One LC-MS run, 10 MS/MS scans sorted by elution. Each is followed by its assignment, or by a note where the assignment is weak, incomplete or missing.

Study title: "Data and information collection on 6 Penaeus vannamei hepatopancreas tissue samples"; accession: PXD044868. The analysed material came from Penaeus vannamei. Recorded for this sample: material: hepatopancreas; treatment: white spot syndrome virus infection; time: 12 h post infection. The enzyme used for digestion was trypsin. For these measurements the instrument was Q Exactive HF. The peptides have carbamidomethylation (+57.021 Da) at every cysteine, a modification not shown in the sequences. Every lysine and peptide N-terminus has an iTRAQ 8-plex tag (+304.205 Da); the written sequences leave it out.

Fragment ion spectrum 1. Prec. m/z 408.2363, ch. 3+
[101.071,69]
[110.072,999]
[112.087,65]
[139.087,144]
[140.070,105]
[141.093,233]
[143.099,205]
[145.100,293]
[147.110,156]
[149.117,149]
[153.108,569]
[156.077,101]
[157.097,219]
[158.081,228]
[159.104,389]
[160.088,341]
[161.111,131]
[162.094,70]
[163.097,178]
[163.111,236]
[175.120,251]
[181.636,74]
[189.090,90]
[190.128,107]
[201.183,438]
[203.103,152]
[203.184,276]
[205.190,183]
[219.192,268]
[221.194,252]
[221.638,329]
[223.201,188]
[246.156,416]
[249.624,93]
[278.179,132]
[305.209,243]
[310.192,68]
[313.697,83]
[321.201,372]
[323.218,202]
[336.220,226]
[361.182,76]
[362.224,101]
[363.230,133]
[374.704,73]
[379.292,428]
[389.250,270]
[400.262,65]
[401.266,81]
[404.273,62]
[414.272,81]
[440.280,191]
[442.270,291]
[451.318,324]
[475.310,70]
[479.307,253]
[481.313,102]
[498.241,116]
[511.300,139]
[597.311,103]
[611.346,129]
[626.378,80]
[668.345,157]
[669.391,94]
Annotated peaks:
175.120 → y1 +R
246.156 → y2 +A
361.182 → y3 +D
498.241 → y4 +H
249.624 → y4^2+
597.311 → y5 +V
668.345 → y6 +A
442.270 → b1 +H
221.638 → b1^2+
278.179 → b2^2+ +L
313.697 → b3^2+ +A
363.230 → b4^2+ +V
414.272 → a1
110.072 → imm H
112.087 → imm R-NH3
Call: HLAVHDAR (confident)
Modifications: only the fixed ones | Molecular formula: C46[13C]7H87N18[15N]O14 | Theoretical neutral mass: 1221.6885 Da | Intensity explained: 26% | Bonds covered: 7 of 7 | Protein's organism: Penaeus vannamei

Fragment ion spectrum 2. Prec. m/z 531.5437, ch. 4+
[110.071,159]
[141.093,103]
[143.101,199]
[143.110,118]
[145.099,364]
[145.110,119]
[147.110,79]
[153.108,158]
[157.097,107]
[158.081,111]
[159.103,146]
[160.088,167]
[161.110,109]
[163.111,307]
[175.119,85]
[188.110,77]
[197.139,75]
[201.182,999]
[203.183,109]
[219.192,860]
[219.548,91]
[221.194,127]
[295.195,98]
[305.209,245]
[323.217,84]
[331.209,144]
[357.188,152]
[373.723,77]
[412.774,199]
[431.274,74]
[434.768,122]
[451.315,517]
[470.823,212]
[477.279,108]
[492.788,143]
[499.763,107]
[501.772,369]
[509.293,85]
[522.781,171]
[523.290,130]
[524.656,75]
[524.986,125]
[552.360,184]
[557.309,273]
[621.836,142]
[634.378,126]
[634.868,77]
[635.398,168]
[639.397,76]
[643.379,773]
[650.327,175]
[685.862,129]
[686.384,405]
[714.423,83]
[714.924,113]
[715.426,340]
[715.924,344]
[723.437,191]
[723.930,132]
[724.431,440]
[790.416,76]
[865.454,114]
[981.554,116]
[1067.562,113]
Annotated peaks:
451.315 → y1 +K
552.360 → y2 +T
639.397 → y3 +S
412.774 → b2^2+ +SK
492.788 → b3^2+ +C
557.309 → b4^2+ +E
621.836 → b5^2+ +E
685.862 → b6^2+ +Q
305.209 → whole tag
Call: SKCEEQNSTK (probable)
Modifications: only the fixed ones | Molecular formula: C67[13C]21H151N24[15N]3O30S | Theoretical neutral mass: 2122.1456 Da | Intensity explained: 15% | Bonds covered: 8 of 9 | Protein's organism: Penaeus vannamei

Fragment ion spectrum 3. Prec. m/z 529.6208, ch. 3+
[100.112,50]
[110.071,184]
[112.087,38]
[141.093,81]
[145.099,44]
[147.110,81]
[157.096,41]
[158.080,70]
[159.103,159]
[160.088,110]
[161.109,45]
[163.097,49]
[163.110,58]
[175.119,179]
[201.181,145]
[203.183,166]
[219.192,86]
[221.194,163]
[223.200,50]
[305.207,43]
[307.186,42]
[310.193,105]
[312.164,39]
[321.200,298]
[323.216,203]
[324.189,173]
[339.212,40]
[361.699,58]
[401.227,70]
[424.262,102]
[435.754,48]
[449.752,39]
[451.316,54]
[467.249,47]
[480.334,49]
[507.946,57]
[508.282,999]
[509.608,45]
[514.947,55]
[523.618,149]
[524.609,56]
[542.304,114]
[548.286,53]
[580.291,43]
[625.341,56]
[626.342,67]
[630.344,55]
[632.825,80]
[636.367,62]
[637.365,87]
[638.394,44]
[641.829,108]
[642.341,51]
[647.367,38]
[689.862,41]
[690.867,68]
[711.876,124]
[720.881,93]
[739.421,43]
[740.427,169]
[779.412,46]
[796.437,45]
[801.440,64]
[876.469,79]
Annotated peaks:
175.119 → y1 +R
542.304 → y6
647.367 → b3 +RGE
324.189 → b3^2+
801.440 → b5 +PG
401.227 → b5^2+
449.752 → b6^2+ +P
580.291 → b9^2+ +M[Oxidation]GG
312.164 → y3-NH3
625.341 → y7-CH4SO
779.412 → y9-CH4SO
630.344 → b3-NH3
508.282 → prec-CH4SO^3+
523.618 → prec-H2O^3+
112.087 → imm R-NH3
Call: RGEPGPM[Oxidation]GGVGPR (probable)
Modifications: oxidation on M7 | Molecular formula: C59[13C]7H111N22[15N]O20S | Theoretical neutral mass: 1585.8302 Da | Intensity explained: 34% | Bonds covered: 6 of 12 | Protein's organism: Penaeus vannamei

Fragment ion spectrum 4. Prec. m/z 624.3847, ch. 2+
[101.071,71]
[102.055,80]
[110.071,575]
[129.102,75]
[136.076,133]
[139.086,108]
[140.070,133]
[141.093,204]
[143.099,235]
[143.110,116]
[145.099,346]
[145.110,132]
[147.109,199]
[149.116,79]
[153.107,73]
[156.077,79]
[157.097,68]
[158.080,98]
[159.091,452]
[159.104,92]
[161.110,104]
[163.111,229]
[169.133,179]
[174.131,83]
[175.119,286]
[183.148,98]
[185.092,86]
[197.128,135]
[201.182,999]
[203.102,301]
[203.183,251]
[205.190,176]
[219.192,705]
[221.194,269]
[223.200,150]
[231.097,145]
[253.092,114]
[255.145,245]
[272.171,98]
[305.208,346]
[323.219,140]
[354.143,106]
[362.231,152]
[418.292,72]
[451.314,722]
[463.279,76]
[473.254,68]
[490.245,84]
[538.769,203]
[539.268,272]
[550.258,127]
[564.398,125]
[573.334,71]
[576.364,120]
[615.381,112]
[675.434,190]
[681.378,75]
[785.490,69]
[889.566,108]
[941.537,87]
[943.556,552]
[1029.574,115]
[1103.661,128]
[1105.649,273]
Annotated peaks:
175.119 → y1 +R
272.171 → y2 +P
573.334 → y5 +ITS
785.490 → y7 +LV
362.231 → b1 +G
463.279 → b2 +T
576.364 → b3 +L
675.434 → b4 +V
889.566 → b6 +IT
255.145 → y2-NH3
615.381 → prec-H2O^2+
Call: GTLVITSPR (probable)
Modifications: only the fixed ones | Molecular formula: C48[13C]7H98N15[15N]O16 | Theoretical neutral mass: 1246.7552 Da | Intensity explained: 12% | Bonds covered: 7 of 8 | Protein's organism: Penaeus vannamei

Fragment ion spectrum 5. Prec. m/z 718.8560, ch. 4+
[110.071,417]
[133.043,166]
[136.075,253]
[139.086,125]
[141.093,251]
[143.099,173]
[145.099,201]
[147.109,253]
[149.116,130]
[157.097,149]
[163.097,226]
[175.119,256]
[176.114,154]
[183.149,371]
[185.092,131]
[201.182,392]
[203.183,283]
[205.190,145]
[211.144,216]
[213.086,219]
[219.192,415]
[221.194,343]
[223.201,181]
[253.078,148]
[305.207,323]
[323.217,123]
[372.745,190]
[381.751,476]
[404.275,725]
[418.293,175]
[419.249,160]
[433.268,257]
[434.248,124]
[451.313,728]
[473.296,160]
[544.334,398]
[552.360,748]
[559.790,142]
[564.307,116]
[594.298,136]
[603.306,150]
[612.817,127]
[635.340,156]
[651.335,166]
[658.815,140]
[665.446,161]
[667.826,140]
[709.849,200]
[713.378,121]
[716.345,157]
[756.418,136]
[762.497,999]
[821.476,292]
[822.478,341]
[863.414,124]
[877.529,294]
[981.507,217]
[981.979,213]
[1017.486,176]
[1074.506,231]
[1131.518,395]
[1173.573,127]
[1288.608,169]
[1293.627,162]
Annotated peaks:
451.313 → y1 +K
822.478 → y11^2+
433.268 → b1 +Q
133.043 → imm C(cam)
Call: QCGGCCDSPLLECRPEVVK (possible)

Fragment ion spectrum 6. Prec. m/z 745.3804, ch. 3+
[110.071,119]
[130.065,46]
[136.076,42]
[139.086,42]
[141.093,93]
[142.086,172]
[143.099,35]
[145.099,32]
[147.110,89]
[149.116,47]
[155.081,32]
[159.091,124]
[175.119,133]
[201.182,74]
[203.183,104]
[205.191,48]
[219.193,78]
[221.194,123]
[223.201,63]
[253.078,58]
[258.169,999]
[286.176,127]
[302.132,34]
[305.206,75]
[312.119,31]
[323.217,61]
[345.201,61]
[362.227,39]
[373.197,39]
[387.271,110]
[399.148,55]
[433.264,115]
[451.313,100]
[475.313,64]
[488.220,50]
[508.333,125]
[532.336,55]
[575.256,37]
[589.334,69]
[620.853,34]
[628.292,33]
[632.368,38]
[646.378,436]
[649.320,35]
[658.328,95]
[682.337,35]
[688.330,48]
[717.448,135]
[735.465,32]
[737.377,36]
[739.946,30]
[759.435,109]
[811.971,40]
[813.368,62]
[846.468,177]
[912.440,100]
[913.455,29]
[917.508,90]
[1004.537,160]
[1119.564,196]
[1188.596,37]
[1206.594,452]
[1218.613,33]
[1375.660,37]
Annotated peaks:
451.313 → y1 +K
508.333 → y2 +G
735.465 → y4 +NL
682.337 → b3 +TM[Oxidation]E
813.368 → b4 +M
912.440 → b5 +V
717.448 → y4-H2O
1119.564 → y8-NH3
159.091 → imm W
Call: TM[Oxidation]EMVWEGSQNLGK (likely) or TMEM[Oxidation]VWEGSQNLGK (unlikely)
Protein's organism: Penaeus vannamei

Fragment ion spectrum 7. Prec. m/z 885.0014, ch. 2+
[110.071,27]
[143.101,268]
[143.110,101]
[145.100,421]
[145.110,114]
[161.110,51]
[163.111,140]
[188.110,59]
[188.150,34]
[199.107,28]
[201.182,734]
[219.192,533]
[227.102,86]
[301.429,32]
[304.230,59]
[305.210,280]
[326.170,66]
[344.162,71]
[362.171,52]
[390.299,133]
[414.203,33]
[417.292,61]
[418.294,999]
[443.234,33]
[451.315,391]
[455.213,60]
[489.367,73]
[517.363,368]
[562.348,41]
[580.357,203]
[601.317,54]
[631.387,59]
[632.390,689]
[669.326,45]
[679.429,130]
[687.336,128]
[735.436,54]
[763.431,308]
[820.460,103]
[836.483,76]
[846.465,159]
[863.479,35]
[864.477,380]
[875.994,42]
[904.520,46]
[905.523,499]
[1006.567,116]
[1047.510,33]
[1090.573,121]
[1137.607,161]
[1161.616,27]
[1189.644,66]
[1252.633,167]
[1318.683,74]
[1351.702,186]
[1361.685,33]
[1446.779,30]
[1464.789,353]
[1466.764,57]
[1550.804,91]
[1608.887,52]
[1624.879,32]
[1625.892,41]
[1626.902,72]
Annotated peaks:
451.315 → y1 +K
580.357 → y2 +E
679.429 → y3 +V
905.523 → y5 +PE
1006.567 → y6 +T
1137.607 → y7 +M
1252.633 → y8 +D
1351.702 → y9 +V
418.294 → b1 +L
517.363 → b2 +V
632.390 → b3 +D
763.431 → b4 +M
864.477 → b5 +T
1090.573 → b7 +PE
1189.644 → b8 +V
1318.683 → b9 +E
562.348 → y2-H2O
846.465 → b5-H2O
390.299 → a1
489.367 → a2
735.436 → a4
836.483 → a5
875.994 → prec-H2O^2+
199.107 → internal TP
227.102 → internal PE
326.170 → internal PEV
455.213 → internal PEVE
305.210 → whole tag
Call: LVDMTPEVEK (confident)
Modifications: only the fixed ones | Molecular formula: C64[13C]14H133N17[15N]2O24S | Theoretical neutral mass: 1767.9902 Da | Intensity explained: 59% | Bonds covered: 8 of 9 | Protein's organism: Penaeus vannamei

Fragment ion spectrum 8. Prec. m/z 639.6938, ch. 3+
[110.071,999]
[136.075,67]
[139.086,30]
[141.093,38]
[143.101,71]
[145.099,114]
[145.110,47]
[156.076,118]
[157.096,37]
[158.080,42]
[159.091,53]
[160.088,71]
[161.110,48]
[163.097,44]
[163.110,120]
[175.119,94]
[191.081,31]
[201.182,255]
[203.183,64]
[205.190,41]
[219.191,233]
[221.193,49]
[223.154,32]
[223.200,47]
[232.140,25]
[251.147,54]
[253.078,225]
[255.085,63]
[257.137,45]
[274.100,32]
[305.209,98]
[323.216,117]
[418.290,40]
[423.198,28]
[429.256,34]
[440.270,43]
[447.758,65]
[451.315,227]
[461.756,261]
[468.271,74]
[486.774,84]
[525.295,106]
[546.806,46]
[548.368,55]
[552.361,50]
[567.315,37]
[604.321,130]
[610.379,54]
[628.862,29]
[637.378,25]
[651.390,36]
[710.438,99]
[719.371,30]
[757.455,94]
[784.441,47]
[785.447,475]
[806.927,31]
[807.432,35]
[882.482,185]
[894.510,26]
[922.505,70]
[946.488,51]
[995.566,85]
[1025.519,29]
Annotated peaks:
451.315 → y1 +K
552.361 → y2 +T
710.438 → y4 +AS
882.482 → y6 +GD
995.566 → y7 +L
468.271 → b1 +Y
525.295 → b2 +G
785.447 → b4 +LF
922.505 → b5 +H
461.756 → b5^2+
546.806 → b7^2+ +LG
604.321 → b8^2+ +D
610.379 → a3
757.455 → a4
894.510 → a5
223.154 → internal HL-CO
251.147 → internal HL
274.100 → internal DAS
423.198 → internal HLGD
110.071 → imm H
136.075 → imm Y
305.209 → whole tag
Call: YGLFHLGDASTK (confident)
Modifications: only the fixed ones | Molecular formula: C74[13C]14H137N21[15N]2O24 | Theoretical neutral mass: 1916.0617 Da | Intensity explained: 54% | Bonds covered: 9 of 11

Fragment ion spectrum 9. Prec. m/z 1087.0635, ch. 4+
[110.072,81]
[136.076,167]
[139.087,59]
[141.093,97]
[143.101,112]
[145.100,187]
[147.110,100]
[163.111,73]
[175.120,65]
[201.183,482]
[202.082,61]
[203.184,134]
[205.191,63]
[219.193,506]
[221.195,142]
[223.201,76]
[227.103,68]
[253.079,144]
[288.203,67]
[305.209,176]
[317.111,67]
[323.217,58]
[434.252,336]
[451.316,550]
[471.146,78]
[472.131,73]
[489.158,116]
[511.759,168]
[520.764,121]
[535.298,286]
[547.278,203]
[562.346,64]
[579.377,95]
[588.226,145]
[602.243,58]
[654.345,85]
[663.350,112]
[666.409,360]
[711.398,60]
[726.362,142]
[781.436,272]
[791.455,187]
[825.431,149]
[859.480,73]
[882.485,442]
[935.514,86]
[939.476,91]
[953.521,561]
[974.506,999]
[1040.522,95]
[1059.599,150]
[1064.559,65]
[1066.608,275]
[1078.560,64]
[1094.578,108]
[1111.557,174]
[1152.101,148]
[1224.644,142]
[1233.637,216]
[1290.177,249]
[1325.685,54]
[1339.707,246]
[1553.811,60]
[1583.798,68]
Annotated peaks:
451.316 → y1 +K
579.377 → y2 +Q
666.409 → y3 +S
781.436 → y4 +D
882.485 → y5 +T
953.521 → y6 +A
1066.608 → y7 +I
434.252 → b1 +E
726.362 → b3 +YE
825.431 → b4 +V
939.476 → b5 +N
1040.522 → b6 +T
1111.557 → b7 +A
1224.644 → b8 +L
1325.685 → b9 +T
1553.811 → b11 +LD
1094.578 → b14^2+ +SDK
1152.101 → b15^2+ +D
1233.637 → b16^2+ +Y
1290.177 → b17^2+ +I
1339.707 → b18^2+ +V
1583.798 → b23^2+
562.346 → y2-NH3
935.514 → y6-H2O
202.082 → internal NS
317.111 → internal DNS
711.398 → internal KDY
136.076 → imm Y
Call: EYEVNTALTLDSDKDYIVGDNSDIIATDSQK (confident)
Modifications: only the fixed ones | Molecular formula: C167[13C]21H302N45[15N]3O68 | Theoretical neutral mass: 4344.2265 Da | Intensity explained: 48% | Bonds covered: 22 of 30 | Protein's organism: Penaeus vannamei

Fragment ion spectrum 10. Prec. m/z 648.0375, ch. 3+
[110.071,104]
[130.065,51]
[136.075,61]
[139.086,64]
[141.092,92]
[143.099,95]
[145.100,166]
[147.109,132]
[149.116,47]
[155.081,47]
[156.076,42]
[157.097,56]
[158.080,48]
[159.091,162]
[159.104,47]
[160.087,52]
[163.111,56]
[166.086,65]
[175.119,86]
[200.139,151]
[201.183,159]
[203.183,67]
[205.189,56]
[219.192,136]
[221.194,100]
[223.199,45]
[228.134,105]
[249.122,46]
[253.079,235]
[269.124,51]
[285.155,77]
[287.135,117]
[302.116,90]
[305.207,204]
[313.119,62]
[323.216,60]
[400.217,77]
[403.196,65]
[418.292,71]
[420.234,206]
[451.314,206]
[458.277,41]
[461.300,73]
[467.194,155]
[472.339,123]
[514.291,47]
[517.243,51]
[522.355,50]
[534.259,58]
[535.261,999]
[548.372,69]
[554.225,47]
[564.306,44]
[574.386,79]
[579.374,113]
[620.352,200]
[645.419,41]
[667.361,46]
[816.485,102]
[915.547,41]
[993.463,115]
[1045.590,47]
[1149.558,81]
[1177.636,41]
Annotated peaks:
451.314 → y1 +K
522.355 → y2 +A
579.374 → y3 +G
461.300 → b2 +GV
574.386 → b3 +L
645.419 → b4 +A
816.485 → b6 +GN
915.547 → b7 +V
1177.636 → b9 +FD
1045.590 → b8-NH3
159.091 → imm W
Call: GVLAGNVFDWGAK (probable)
Modifications: only the fixed ones | Molecular formula: C76[13C]14H140N22[15N]2O23 | Theoretical neutral mass: 1941.0934 Da | Intensity explained: 15% | Bonds covered: 9 of 12 | Protein's organism: Penaeus vannamei